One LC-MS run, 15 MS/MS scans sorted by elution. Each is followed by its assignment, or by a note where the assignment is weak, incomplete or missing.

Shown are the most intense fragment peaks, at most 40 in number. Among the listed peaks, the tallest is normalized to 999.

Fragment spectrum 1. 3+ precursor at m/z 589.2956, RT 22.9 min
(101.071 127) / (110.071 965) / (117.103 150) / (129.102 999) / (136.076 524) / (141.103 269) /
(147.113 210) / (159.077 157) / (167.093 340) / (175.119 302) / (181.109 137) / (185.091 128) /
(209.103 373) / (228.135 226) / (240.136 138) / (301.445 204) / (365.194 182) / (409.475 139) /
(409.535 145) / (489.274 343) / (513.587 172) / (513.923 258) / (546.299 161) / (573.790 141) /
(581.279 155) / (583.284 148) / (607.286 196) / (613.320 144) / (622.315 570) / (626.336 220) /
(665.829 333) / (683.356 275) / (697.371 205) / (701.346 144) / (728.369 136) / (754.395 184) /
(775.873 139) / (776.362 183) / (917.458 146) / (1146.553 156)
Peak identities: 175.12 [y1+], 489.27 [y4+], 683.36 [y5+], 754.40 [y6+], 917.46 [y7+], 1146.55 [y10+], 573.79 [y10++], 622.32 [y11++], 665.83 [y12++], 701.35 [y13++], 513.59 [y14+++], 228.14 [b2+], 365.19 [b3+], 583.28 [precursor-H2O+++], 159.08 [AS internal], 181.11 [HA-CO internal], 185.09 [SP internal], 209.10 [HA internal], 101.07 [imm. Q], 110.07 [imm. H], 136.08 [imm. Y], 513.92 [y14+++ isotope]
Best match: VQHASPAGTYAH[Carbamidomethyl]TVNR (0.65)

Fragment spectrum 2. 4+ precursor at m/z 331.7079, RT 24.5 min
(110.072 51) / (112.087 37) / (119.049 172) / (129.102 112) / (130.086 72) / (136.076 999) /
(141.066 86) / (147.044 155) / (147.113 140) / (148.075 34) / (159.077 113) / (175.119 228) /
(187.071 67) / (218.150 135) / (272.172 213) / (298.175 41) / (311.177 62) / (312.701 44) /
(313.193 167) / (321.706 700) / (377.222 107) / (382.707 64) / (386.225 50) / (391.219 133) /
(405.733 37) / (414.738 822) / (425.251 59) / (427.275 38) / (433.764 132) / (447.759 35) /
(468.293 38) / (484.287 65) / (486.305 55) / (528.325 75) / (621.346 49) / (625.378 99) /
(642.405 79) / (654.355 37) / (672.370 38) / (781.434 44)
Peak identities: 147.11 [y1+], 218.15 [y2+], 781.43 [b6+], 391.22 [b6++], 447.76 [b7++], 129.10 [y1-H2O+], 130.09 [y1-NH3+], 382.71 [b6-NH3++], 112.09 [imm. R-NH3]
Best match: [Carbamidomethyl]-LRKDPNIVIAK (0.25) / LRKD[Carbamidomethyl]PNIVIAK (0.10)
Localization is not certain.

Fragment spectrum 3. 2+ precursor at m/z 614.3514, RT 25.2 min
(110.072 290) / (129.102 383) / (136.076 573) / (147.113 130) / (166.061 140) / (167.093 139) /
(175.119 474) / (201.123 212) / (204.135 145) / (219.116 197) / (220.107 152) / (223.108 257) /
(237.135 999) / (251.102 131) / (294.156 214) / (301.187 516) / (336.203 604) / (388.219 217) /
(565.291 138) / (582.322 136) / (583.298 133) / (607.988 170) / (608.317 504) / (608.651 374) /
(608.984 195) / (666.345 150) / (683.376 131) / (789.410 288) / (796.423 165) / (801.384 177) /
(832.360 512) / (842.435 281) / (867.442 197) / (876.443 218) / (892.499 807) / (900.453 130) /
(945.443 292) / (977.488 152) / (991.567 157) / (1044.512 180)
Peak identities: 147.11 [y1+], 204.14 [y2+], 583.30 [y6+], 892.50 [y9+], 991.57 [y10+], 237.14 [b2+], 336.20 [b3+], 129.10 [y1-H2O+], 110.07 [imm. H]
Best match: VHVPVIGGH[Carbamidomethyl]AGK (0.35)

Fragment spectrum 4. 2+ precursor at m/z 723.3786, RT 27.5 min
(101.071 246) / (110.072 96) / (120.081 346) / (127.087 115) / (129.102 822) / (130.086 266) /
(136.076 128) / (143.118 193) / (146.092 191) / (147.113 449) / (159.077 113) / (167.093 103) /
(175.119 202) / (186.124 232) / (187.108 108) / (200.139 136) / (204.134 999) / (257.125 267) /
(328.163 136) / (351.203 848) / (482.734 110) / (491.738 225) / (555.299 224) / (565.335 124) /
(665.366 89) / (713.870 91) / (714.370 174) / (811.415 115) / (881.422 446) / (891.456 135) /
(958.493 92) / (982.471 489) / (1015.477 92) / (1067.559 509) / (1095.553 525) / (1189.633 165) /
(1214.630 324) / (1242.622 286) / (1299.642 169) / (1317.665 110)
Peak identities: 147.11 [y1+], 204.13 [y2+], 351.20 [y3+], 565.34 [y5+], 891.46 [y9+], 1189.63 [y12+], 257.13 [b2+], 328.16 [b3+], 555.30 [b5+], 881.42 [b9+], 982.47 [b10+], 491.74 [b10++], 1095.55 [b11+], 1242.62 [b12+], 1299.64 [b13+], 129.10 [y1-H2O+], 130.09 [y1-NH3+], 186.12 [y2-H2O+], 187.11 [y2-NH3+], 482.73 [b10-H2O++], 101.07 [a1+], 1067.56 [a11+], 1214.63 [a12+], 714.37 [precursor-H2O++], 120.08 [imm. F]
Best match: [Carbamidomethyl]-AQAARPGGDTIFGK (0.75)

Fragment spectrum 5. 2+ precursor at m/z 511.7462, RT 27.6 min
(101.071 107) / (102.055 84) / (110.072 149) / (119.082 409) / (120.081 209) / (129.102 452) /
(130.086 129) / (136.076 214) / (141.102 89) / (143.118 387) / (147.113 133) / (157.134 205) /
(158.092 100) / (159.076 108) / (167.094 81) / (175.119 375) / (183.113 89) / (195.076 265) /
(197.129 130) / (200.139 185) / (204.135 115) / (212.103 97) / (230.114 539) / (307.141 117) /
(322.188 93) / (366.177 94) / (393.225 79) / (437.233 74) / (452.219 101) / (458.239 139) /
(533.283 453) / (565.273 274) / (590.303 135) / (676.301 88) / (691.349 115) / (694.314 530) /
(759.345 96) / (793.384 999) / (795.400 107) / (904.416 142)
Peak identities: 175.12 [y1+], 322.19 [y2+], 393.23 [y3+], 565.27 [y4+], 694.31 [y5+], 793.38 [y6+], 230.11 [b2+], 158.09 [y1-NH3+], 676.30 [y5-H2O+], 904.42 [y7-NH3+], 452.22 [y7-H2O++], 212.10 [b2-H2O+], 101.07 [imm. Q], 102.06 [imm. E], 120.08 [imm. F]
Best match: TQVED[Carbamidomethyl]AFR (0.75)

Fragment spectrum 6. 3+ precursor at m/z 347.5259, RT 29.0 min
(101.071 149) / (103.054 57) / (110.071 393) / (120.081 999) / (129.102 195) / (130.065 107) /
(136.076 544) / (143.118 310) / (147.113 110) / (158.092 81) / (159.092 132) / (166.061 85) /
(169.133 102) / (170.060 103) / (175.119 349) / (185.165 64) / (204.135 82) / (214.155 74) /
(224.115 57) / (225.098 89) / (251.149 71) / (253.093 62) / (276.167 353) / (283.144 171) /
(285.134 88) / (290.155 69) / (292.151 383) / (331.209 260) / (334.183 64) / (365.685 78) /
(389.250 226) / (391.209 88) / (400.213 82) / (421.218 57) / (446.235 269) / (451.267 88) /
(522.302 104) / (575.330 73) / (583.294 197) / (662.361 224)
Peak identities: 175.12 [y1+], 276.17 [y2+], 389.25 [y3+], 575.33 [y4+], 662.36 [y5+], 400.21 [y6++], 158.09 [y1-NH3+], 391.21 [y6-H2O++], 101.07 [a1+], 214.16 [a2+], 110.07 [imm. H], 159.09 [imm. W]
Best match: [Carbamidomethyl]-AIHSWLTR (0.55) / AIH[Carbamidomethyl]SWLTR (0.10)
Localization is not certain.

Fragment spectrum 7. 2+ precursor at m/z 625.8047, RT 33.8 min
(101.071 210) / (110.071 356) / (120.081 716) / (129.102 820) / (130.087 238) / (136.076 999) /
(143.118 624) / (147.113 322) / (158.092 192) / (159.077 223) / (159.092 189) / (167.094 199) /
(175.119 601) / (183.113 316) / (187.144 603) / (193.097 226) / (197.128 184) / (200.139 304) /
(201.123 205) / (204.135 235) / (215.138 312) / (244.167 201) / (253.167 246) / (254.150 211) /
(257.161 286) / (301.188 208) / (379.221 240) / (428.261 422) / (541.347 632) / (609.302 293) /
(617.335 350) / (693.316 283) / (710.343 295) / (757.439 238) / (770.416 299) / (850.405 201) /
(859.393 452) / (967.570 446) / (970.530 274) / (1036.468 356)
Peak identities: 175.12 [y1+], 850.41 [y7+], 1036.47 [y9+], 215.14 [b2+], 158.09 [y1-NH3+], 197.13 [b2-H2O+], 187.14 [a2+], 120.08 [imm. F]
Best match: TLADAE[Carbamidomethyl]GDVFR (0.20) / TLADAEGD[Carbamidomethyl]VFR (0.20)
Localization is not certain.

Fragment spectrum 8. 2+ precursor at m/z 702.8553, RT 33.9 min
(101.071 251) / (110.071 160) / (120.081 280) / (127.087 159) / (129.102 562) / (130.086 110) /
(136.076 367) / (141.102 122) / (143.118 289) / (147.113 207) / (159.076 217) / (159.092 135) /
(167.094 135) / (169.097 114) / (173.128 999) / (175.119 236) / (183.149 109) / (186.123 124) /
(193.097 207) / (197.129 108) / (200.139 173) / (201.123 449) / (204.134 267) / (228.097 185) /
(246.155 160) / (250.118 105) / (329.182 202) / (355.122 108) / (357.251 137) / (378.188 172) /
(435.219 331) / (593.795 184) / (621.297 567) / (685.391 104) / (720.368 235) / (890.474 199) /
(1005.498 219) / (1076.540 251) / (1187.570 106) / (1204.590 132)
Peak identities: -
Best match: unassigned

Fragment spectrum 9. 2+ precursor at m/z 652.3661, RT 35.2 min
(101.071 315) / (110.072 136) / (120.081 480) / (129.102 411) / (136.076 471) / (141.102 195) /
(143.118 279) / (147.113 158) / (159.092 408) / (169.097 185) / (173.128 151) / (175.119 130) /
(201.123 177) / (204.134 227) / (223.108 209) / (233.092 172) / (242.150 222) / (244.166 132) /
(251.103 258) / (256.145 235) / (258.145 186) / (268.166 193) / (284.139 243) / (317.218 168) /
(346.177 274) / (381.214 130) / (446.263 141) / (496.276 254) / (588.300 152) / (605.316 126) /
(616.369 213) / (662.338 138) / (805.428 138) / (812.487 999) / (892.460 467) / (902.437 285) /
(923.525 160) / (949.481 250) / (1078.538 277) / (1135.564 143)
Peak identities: 147.11 [y1+], 446.26 [y3+], 616.37 [y5+], 812.49 [y7+], 251.10 [b2+], 129.10 [y1-H2O+], 923.53 [y8-NH3+], 233.09 [b2-H2O+], 346.18 [b3-H2O+], 223.11 [a2+], 268.17 [PVA internal], 101.07 [imm. Q], 136.08 [imm. Y]
Best match: YSLQPVAVE[Carbamidomethyl]LK (0.40)

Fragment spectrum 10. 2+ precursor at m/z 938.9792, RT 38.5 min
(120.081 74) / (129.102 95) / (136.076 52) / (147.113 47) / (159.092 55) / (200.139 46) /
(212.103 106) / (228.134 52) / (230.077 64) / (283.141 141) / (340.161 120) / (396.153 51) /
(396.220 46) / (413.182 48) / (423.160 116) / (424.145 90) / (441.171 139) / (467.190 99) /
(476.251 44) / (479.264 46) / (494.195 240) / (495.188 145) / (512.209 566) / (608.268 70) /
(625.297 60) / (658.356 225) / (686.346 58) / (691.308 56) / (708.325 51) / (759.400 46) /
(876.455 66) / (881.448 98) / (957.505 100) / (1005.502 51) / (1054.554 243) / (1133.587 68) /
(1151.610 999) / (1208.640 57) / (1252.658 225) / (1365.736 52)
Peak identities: 147.11 [y1+], 658.36 [y5+], 759.40 [y6+], 957.51 [y8+], 479.26 [y8++], 1054.55 [y9+], 1151.61 [y10+], 1252.66 [y11+], 1365.74 [y12+], 230.08 [b2+], 441.17 [b4+], 512.21 [b5+], 625.30 [b6+], 129.10 [y1-H2O+], 1133.59 [y10-H2O+], 423.16 [b4-H2O+], 424.15 [b4-NH3+], 494.20 [b5-H2O+], 495.19 [b5-NH3+], 608.27 [b6-NH3+], 708.33 [b7-H2O+], 212.10 [PN internal], 283.14 [PNA internal], 340.16 [GPNA internal], 413.18 [PEW internal], 159.09 [imm. W]
Best match: D[Carbamidomethyl]GPNALTPPPTTPEWVK (0.60) / [Carbamidomethyl]-DGPNALTPPPTTPEWVK (0.05)
Localization is not certain.

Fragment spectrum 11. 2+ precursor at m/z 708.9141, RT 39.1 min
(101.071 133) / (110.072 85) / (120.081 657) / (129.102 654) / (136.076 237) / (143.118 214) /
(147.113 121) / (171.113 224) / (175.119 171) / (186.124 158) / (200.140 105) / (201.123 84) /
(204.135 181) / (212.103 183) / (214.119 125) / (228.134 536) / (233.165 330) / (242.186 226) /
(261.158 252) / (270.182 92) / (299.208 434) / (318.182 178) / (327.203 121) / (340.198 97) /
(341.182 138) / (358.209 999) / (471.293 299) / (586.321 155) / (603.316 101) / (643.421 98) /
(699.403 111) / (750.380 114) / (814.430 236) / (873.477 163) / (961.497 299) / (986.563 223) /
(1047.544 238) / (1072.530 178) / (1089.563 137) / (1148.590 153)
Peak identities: 175.12 [y1+], 643.42 [y5+], 873.48 [y7+], 986.56 [y8+], 171.11 [b2+], 318.18 [b3+], 143.12 [a2+], 120.08 [imm. F]
Best match: GLFIIDDK[Carbamidomethyl]GILR (0.60) / GLFIID[Carbamidomethyl]DKGILR (0.05) / GLFIIDD[Carbamidomethyl]KGILR (0.05)
Localization is not certain.

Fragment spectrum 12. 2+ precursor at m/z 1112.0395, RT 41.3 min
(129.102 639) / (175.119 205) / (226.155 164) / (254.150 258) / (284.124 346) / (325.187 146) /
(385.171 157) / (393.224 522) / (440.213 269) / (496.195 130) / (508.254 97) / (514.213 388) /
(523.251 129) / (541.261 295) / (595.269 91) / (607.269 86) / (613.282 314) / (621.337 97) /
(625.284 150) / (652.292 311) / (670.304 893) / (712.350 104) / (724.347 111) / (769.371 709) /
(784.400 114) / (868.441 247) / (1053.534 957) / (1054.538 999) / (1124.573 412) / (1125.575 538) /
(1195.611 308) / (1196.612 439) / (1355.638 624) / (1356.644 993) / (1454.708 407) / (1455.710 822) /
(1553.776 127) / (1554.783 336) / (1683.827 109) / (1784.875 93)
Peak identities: 175.12 [y1+], 393.22 [y3+], 508.25 [y4+], 621.34 [y5+], 784.40 [y6+], 1053.53 [y9+], 1124.57 [y10+], 1195.61 [y11+], 1355.64 [y12+], 1454.71 [y13+], 1553.78 [y14+], 254.15 [b2+], 325.19 [b3+], 440.21 [b4+], 541.26 [b5+], 670.30 [b6+], 769.37 [b7+], 868.44 [b8+], 523.25 [b5-H2O+], 652.29 [b6-H2O+], 129.10 [a1+], 226.16 [a2+], 284.12 [PAD internal], 385.17 [PADT internal], 514.21 [PADTE internal], 613.28 [PADTEV internal], 1054.54 [y9+ isotope], 1125.58 [y10+ isotope], 1196.61 [y11+ isotope], 1356.64 [y12+ isotope]
Best match: [Carbamidomethyl]-VPADTEVVC[Carbamidomethyl]AAPTAYIDFAR (0.75)

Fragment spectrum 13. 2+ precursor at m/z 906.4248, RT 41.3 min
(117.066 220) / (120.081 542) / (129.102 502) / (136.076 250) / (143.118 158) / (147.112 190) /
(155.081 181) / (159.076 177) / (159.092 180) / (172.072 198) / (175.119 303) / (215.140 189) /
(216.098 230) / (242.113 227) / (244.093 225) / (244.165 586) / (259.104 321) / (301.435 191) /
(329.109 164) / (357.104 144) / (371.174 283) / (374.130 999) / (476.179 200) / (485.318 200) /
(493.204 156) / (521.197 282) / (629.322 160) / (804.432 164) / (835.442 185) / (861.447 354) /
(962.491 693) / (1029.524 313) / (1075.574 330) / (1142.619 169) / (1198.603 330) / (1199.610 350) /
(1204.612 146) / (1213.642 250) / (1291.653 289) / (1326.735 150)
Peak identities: 147.11 [y1+], 244.17 [y2+], 804.43 [y7+], 861.45 [y8+], 962.49 [y9+], 1075.57 [y10+], 1204.61 [y11+], 1291.65 [y12+], 259.10 [b2+], 374.13 [b3+], 521.20 [b4+], 129.10 [y1-H2O+], 357.10 [b3-NH3+], 117.07 [a1+], 493.20 [a4+], 159.08 [TG internal], 215.14 [IT internal], 216.10 [TGG internal], 244.09 [DQ internal], 120.08 [imm. F]
Best match: [Carbamidomethyl]-SNDFSEITGGFDQLPK (0.65)

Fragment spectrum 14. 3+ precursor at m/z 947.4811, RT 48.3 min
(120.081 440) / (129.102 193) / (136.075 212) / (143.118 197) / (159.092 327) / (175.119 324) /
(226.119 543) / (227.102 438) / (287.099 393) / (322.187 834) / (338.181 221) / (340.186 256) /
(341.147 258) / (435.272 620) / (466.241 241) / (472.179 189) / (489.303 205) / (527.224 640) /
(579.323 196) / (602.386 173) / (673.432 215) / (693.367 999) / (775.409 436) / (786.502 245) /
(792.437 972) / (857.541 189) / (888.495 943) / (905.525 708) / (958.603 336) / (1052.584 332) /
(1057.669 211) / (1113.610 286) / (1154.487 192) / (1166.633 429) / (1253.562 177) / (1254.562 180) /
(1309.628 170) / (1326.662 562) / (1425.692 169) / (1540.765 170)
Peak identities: 175.12 [y1+], 338.18 [y2+], 466.24 [y3+], 579.32 [y4+], 693.37 [y5+], 792.44 [y6+], 905.53 [y7+], 1052.58 [y8+], 1166.63 [y9+], 1326.66 [y10+], 1540.77 [y12+], 322.19 [b3+], 435.27 [b4+], 775.41 [b7+], 888.50 [b8+], 1113.61 [b10+], 1309.63 [y10-NH3+], 226.12 [PQ internal], 341.15 [PDQ internal], 527.22 [PQWD internal], 120.08 [imm. F], 136.08 [imm. Y], 159.09 [imm. W]
Best match: ALHIPDQLPQWDVC[Carbamidomethyl]NFLVNLQYR picked at isotope +1 (0.99)
Explained intensity: 73%

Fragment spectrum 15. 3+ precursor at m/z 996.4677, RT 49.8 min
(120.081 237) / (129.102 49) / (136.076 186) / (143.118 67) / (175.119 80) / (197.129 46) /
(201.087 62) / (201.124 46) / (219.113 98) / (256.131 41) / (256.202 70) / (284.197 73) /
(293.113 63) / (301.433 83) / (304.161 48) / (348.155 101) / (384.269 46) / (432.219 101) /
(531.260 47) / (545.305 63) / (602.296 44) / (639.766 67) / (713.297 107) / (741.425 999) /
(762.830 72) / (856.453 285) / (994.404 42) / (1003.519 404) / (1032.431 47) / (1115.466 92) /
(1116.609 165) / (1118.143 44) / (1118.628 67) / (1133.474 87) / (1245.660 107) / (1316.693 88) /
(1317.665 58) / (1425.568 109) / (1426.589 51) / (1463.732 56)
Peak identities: 175.12 [y1+], 304.16 [y2+], 432.22 [y3+], 545.31 [y4+], 741.43 [y6+], 856.45 [y7+], 1003.52 [y8+], 1116.61 [y9+], 1245.66 [y10+], 1316.69 [y11+], 531.26 [b5+], 602.30 [b6+], 1032.43 [b10+], 1133.47 [b11+], 1425.57 [b13+], 1115.47 [b11-H2O+], 197.13 [PV internal], 201.09 [AE internal], 219.11 [FA internal], 293.11 [YE internal], 348.16 [FAE internal], 120.08 [imm. F], 136.08 [imm. Y]
Best match: [Carbamyl]-TVGMVAGDEETYEVFAELFDPVIQER (0.25)

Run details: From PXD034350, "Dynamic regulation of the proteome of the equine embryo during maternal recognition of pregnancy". Taxonomy: Equus caballus. Conditions of this sample: material: embryo (conceptus). Peptides were produced with trypsin as the protease. Instrument: Q Exactive HF; fragmentation: HCD.